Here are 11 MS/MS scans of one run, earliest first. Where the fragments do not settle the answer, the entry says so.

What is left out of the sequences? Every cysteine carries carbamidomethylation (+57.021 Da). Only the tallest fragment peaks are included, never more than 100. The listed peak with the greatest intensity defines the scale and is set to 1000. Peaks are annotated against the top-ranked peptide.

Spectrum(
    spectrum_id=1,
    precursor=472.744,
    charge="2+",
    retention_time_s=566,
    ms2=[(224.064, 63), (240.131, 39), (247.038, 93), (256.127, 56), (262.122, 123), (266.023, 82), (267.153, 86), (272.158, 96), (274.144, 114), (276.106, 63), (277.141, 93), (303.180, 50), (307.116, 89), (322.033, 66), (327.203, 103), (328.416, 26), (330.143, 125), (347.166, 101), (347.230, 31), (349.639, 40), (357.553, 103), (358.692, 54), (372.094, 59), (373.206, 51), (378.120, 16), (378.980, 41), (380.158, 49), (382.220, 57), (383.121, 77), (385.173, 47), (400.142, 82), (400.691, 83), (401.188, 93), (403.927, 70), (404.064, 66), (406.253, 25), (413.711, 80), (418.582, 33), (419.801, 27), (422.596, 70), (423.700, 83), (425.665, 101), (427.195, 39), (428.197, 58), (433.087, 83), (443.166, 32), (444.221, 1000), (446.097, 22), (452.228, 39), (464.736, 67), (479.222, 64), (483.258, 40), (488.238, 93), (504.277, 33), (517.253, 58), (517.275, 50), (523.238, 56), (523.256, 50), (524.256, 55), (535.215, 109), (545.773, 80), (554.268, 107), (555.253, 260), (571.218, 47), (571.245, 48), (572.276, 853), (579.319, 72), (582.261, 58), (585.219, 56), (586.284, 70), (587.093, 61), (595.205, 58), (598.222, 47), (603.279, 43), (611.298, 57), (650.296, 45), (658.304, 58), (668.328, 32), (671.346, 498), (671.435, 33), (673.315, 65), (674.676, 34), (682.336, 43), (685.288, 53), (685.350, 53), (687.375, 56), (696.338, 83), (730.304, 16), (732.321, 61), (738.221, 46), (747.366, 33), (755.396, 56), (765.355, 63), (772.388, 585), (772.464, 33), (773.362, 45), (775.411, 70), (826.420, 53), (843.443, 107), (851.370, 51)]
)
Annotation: y(3) 347.166, y(4) 444.221, y(5) 572.276, y(6) 671.346, y(7) 772.388, y(8) 843.443, b(3) 274.144, b(4) 373.206, y(3)-NH3 330.143, y(4)-NH3 427.195, y(5)-H2O 554.268, y(5)-NH3 555.253, y(8)-NH3 2+ 413.711, b(3)-H2O 256.127, b(5)-H2O 483.258, int(ATV) 272.158
Leading candidate: TATVQPDGR
Conf.: 0.99
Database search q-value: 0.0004 | Observed mass: 943.473 Da | Residues whose order the peaks leave open: D7-R9

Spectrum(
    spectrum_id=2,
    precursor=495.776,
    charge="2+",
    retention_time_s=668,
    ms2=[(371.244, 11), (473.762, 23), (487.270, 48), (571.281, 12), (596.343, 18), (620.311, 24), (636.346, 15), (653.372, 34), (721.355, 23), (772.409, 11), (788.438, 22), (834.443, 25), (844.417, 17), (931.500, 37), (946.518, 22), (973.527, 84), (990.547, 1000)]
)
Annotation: y(5) 620.311, y(6) 721.355, y(7) 834.443, b(3) 371.244, b(5) 596.343, b(6) 653.372, b(6)-NH3 636.346, p-NH3 2+ 487.270, p 990.547
Leading candidate: RITPQGYR
Conf.: 0.90
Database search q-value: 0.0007 | Observed mass: 989.537 Da | Residues whose order the peaks leave open: P4-Q5, Y7-R8

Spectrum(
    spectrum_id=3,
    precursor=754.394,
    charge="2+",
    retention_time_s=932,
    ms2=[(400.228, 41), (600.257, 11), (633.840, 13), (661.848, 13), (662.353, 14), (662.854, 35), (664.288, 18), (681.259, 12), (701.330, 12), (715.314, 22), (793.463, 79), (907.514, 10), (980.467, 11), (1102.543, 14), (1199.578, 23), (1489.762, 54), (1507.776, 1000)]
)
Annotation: y(3) 400.228, y(7) 793.463, y(8) 907.514, y(13) 2+ 661.848, b(8) 715.314, p 1507.776, y(13) 2+ isotope 662.353
Leading candidate: ANGPFGGNPPAKPQR
Conf.: 0.90
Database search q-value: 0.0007 | Observed mass: 1506.773 Da | Residues whose order the peaks leave open: A1-N2, G3-G7, P9-K12, P13-R15

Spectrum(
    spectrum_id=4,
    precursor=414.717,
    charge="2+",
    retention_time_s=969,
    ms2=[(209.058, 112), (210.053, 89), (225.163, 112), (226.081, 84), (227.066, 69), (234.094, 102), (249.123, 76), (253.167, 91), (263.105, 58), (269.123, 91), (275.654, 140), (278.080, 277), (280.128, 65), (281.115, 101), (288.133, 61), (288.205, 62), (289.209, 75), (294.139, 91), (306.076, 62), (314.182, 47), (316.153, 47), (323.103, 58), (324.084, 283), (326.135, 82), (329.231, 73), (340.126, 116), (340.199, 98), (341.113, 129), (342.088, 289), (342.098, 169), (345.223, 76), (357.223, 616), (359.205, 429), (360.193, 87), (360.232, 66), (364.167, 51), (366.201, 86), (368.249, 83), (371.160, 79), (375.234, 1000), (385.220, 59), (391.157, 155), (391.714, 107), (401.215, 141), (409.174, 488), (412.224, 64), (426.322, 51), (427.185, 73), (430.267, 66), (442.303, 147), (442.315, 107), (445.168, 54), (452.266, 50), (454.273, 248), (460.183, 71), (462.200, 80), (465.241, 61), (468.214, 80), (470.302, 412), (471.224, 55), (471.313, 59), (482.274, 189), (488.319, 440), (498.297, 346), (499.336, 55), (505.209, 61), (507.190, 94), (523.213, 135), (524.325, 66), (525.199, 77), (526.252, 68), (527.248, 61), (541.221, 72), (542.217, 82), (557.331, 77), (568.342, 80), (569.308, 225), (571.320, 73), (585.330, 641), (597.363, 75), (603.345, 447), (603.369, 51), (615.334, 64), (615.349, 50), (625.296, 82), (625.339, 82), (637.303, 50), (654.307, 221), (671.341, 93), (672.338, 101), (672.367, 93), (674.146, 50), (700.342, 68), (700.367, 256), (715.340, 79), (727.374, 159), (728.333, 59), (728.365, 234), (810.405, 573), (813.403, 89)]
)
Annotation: y(2) 288.205, y(3) 375.234, y(4) 488.319, y(6) 2+ 359.205, b(2) 227.066, b(3) 341.113, b(5) 541.221, b(6) 654.307, y(3)-H2O 357.223, y(4)-H2O 470.302, y(5)-NH3 585.330, y(6)-NH3 700.367, b(2)-H2O 209.058, b(3)-H2O 323.103, b(3)-NH3 324.084, b(5)-H2O 523.213
Leading candidate: (pyro)-QDNISLR
Conf.: 0.90
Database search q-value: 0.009 | Observed mass: 827.419 Da | Residues whose order the peaks leave open: none

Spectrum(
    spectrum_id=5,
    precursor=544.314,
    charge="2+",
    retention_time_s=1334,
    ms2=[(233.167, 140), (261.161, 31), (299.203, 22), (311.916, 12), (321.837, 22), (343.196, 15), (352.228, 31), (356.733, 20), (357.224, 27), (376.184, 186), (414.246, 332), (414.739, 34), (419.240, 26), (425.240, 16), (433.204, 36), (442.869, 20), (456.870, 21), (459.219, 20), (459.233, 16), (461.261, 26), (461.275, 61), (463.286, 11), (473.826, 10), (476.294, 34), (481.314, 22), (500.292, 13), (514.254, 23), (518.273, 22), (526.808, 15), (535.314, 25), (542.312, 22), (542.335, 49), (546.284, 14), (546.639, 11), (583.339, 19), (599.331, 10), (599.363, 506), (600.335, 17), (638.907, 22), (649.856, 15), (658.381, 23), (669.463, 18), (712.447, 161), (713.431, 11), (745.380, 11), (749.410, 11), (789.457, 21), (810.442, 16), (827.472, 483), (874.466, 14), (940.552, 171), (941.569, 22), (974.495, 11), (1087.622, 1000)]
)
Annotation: y(4) 414.246, y(5) 542.335, y(6) 599.363, y(7) 712.447, y(7) 2+ 356.733, y(8) 827.472, y(9) 940.552, b(2) 261.161, b(3) 376.184, b(5) 546.284, y(8)-NH3 810.442, a(2) 233.167, p-H2O 2+ 535.314, p 1087.622
Leading candidate: FIDIGKPAAR
Conf.: 0.99
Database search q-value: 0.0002 | Observed mass: 1086.613 Da | Residues whose order the peaks leave open: P7-R10

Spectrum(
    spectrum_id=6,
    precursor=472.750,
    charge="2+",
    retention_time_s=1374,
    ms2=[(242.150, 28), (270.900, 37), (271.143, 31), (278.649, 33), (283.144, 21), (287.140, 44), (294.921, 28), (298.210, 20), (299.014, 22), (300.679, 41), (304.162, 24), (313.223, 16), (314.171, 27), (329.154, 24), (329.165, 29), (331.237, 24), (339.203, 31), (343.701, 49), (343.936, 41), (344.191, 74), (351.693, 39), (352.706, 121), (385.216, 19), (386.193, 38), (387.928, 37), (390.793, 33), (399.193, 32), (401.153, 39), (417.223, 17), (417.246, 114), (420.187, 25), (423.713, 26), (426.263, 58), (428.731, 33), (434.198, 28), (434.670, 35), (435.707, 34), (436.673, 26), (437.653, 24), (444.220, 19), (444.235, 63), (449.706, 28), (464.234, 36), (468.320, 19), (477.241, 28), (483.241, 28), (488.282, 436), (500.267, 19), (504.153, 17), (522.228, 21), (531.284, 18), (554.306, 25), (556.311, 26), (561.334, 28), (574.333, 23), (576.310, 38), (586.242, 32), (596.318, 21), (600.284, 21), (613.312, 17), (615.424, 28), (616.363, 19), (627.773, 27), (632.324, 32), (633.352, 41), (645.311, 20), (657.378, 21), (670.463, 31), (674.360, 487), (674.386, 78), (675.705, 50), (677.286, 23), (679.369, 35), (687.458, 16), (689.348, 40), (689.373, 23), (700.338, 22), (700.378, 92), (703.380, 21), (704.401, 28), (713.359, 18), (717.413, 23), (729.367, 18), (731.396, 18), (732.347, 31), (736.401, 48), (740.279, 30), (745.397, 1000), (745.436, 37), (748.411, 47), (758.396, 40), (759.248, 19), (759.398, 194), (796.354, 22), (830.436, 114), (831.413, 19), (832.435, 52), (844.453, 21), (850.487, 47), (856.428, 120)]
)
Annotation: y(2) 304.162, y(3) 417.246, y(4) 488.282, y(5) 674.360, y(6) 745.397, b(3) 271.143, y(2)-NH3 287.140, y(5)-NH3 2+ 329.165, y(7)-NH3 856.428, p-NH3 2+ 464.234, int(AIE) 314.171
Leading candidate: AQAWAIER
Conf.: 0.95
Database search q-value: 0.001 | Observed mass: 943.485 Da | Residues whose order the peaks leave open: A1-Q2, E7-R8

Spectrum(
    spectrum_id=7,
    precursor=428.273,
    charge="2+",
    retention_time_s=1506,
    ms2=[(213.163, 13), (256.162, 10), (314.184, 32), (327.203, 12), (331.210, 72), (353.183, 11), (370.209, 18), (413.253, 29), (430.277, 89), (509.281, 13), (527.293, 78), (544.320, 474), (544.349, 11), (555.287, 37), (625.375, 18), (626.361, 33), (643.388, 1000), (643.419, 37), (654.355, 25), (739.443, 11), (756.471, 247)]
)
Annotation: y(3) 331.210, y(4) 430.277, y(5) 544.320, y(6) 643.388, y(7) 756.471, b(2) 213.163, y(3)-NH3 314.184, y(4)-NH3 413.253, y(5)-NH3 527.293, y(6)-NH3 626.361, y(7)-NH3 739.443, int(LVN) 327.203, int(VNVG) 370.209
Leading candidate: VLVNVGVR
Conf.: 0.99
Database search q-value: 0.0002 | Observed mass: 854.531 Da | Residues whose order the peaks leave open: G6-R8

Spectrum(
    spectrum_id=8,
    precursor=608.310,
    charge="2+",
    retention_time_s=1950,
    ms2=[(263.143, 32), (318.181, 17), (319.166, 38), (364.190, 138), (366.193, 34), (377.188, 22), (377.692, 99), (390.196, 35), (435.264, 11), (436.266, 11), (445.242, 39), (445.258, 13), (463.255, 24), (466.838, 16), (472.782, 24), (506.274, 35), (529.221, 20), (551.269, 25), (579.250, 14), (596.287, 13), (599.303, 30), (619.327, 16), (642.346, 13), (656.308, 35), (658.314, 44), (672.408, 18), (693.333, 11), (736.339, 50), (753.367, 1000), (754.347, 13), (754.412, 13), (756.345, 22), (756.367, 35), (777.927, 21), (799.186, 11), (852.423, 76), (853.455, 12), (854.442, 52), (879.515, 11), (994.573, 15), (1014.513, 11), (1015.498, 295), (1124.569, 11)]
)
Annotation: y(5) 599.303, y(6) 656.308, y(7) 753.367, y(7) 2+ 377.188, y(8) 852.423, y(9) 1015.498, b(3) 364.190, b(4) 463.255, y(7)-NH3 736.339, b(4)-H2O 445.242
Leading candidate: TVYVPGGFGYR
Conf.: 0.99
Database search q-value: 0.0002 | Observed mass: 1214.605 Da | Residues whose order the peaks leave open: T1-V2, G7-R11

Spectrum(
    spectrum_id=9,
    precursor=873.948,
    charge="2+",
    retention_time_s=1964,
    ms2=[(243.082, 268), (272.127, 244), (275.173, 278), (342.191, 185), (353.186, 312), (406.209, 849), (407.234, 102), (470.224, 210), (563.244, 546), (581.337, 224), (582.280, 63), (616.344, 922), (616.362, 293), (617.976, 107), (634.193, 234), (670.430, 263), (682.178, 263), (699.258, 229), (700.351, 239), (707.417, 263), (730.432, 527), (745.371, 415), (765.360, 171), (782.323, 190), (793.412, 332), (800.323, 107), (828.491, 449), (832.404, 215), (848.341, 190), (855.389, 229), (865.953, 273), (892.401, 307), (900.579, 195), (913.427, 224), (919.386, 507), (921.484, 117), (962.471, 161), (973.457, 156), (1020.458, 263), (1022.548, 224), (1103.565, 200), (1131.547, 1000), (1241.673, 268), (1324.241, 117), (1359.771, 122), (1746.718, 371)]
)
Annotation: y(2) 275.173, y(3) 406.209, y(5) 616.344, y(7) 828.491, y(13) 1241.673, y(15) 2+ 745.371, b(6) 563.244, b(10) 848.341, b(11) 919.386, b(13) 1131.547, y(16)-NH3 2+ 765.360, b(11)-CH4SO 855.389
Leading candidate: LSGTM(ox)GGGGNAVIPIMQK
Conf.: 0.90
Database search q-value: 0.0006 | Observed mass: 1745.881 Da | Residues whose order the peaks leave open: L1-G3, T4-M5, G7-N10, V12-I13, P14-I15, Q17-K18

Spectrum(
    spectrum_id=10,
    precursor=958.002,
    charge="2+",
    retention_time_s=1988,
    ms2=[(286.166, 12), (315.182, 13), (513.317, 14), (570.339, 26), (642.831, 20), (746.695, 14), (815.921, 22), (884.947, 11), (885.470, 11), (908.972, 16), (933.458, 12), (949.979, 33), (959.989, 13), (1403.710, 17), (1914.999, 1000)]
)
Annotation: b(4) 513.317, b(5) 570.339, b(16) 2+ 884.947, p 1914.999
Leading candidate: VWKVGEGNLTTTVGYYK
Conf.: 0.60
Observed mass: 1913.989 Da

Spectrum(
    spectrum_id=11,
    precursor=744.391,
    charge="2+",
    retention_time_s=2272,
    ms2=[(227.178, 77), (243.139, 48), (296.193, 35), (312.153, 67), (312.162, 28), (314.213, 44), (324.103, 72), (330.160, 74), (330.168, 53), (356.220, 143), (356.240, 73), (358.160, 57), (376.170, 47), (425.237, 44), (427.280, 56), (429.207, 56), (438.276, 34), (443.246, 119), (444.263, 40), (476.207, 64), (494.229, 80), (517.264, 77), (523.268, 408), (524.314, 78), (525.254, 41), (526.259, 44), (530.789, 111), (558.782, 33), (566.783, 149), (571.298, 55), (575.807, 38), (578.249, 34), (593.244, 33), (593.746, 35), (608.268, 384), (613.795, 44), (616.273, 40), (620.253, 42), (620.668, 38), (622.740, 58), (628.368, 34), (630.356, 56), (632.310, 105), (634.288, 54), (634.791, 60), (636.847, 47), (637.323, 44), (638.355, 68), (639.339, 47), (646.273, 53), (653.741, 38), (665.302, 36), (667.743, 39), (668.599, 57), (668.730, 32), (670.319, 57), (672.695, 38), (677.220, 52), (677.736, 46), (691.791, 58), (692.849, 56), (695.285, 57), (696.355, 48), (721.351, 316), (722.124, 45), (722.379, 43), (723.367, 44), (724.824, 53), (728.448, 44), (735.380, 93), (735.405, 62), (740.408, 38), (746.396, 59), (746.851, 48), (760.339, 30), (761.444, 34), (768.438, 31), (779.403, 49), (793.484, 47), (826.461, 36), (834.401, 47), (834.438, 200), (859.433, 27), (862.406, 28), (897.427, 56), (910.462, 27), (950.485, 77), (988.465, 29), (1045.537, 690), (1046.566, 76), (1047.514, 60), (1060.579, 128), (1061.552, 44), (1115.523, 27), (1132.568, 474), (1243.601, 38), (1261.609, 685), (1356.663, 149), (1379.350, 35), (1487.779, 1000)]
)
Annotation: y(4) 494.229, y(5) 608.268, y(6) 721.351, y(7) 834.438, y(9) 1045.537, y(9) 2+ 523.268, y(10) 1132.568, y(10) 2+ 566.783, y(11) 1261.609, b(2) 227.178, b(3) 356.220, b(4) 443.246, y(10)-NH3 1115.523, y(11)-H2O 1243.601, y(12)-H2O 1356.663, b(4)-H2O 425.237, b(6)-NH3 637.323, p-H2O 2+ 735.380, p 1487.779, int(IES-H2O) 312.153, int(IES) 330.168
Leading candidate: LIESPNLLNEMSK
Conf.: 0.99
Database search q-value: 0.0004 | Observed mass: 1486.767 Da | Residues whose order the peaks leave open: P5-N6, E10-K13

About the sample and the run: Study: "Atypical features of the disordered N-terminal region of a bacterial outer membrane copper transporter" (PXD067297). The sample is from Caulobacter vibrioides NA1000. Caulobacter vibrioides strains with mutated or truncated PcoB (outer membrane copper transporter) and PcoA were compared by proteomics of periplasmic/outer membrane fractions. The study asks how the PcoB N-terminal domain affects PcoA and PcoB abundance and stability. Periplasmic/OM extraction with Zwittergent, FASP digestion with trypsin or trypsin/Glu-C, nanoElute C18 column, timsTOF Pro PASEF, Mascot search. Sample details: strain: NA1000; medium: PYE. Proteins were digested with trypsin. What were the spectra measured on? timsTOF Pro.